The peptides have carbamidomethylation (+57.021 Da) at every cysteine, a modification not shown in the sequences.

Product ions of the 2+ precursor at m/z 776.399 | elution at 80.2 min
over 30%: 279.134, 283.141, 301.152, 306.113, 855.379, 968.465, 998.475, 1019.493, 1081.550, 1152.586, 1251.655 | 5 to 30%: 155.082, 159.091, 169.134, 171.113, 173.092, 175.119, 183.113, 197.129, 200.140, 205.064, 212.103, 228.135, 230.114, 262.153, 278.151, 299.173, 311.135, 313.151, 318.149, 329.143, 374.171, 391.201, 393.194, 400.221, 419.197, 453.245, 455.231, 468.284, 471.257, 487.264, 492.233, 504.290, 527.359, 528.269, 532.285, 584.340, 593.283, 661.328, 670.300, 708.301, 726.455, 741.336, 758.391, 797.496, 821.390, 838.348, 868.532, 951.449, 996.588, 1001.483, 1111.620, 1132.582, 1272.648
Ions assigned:
b2-H2O: 155.082
int. VA: 171.113
b2: 173.092
y1: 175.119
int. QV-CO: 200.140
int. TQ-H2O: 212.103
int. QV: 228.135
int. TQ: 230.114
y2: 262.153
b3-H2O: 283.141
int. QVA: 299.173
b3: 301.152
y3: 393.194
b4: 400.221
b5-H2O: 453.245
b5: 471.257
b6: 584.340
y5: 670.300
y6: 741.336
y7-NH3: 838.348
y7: 855.379
y8: 968.465
y9: 1081.550
y10: 1152.586
y11: 1251.655
b12-H2O: 1272.648
Leading candidate: ATQVAILNANYMSR
Posterior probability: 99%
Chemical formula: C66H110N20O21S
Bonds covered: 11 of 13
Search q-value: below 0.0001
From protein: Glycine cleavage system P protein (A0A8R2DPA1)
Protein positions: 821-834
Species: Bombyx mori

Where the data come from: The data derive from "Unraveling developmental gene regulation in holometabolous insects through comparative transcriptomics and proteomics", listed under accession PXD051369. Derived from Bombyx mori. The digest was prepared with trypsin. Instrument and fragmentation method: Orbitrap Exploris 480, HCD.